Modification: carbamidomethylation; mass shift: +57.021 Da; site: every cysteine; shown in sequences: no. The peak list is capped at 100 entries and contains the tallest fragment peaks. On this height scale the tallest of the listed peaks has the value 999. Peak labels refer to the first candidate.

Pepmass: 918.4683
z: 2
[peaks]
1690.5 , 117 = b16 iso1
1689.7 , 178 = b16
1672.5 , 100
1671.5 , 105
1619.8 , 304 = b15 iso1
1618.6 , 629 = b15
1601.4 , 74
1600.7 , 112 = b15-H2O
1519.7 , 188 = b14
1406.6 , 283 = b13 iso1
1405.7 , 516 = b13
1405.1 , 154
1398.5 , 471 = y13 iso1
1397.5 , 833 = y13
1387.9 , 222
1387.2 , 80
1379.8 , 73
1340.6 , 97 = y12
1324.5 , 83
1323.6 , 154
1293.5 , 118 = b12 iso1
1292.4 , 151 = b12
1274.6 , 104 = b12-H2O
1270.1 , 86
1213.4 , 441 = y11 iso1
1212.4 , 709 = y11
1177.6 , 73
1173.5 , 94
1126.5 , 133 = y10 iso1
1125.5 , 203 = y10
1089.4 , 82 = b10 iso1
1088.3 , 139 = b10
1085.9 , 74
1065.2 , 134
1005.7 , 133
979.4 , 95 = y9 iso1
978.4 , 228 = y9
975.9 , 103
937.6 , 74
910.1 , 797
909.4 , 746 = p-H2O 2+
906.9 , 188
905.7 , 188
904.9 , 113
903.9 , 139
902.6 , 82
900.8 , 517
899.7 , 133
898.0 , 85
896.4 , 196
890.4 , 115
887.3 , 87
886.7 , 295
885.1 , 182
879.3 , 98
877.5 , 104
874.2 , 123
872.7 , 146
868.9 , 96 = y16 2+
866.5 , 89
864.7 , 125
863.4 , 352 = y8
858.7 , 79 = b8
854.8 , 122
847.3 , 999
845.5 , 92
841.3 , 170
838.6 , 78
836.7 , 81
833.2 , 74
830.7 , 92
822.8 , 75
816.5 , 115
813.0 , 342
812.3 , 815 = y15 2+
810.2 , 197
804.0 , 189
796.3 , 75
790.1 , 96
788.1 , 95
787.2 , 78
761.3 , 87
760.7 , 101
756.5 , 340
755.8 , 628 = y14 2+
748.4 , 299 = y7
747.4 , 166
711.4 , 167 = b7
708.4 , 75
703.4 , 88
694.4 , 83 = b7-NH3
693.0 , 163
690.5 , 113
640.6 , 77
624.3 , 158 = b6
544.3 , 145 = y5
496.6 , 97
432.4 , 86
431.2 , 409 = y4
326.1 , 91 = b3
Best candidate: VILLGQSM[Oxidation]DDGM[Oxidation]INVAK, probability 0.99
Modified residues: oxidation on M8 and oxidation on M12
Molecular formula: C77H134N20O27S2
Calculated mass: 1834.9169 Da
Mass error: +2.8 ppm
Matched intensity: 51%
Bonds covered: 15 of 16
Order not fixed by the main ion series: G11-M12

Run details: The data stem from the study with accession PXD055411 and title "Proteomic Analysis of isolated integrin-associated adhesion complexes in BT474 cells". The sample was obtained from Homo sapiens. Sample conditions: strain: BT474; material: isolated integrin-associated adhesion complexes. Data were collected on LTQ FT. Fragment masses are of low resolution, good to about 0.5 m/z.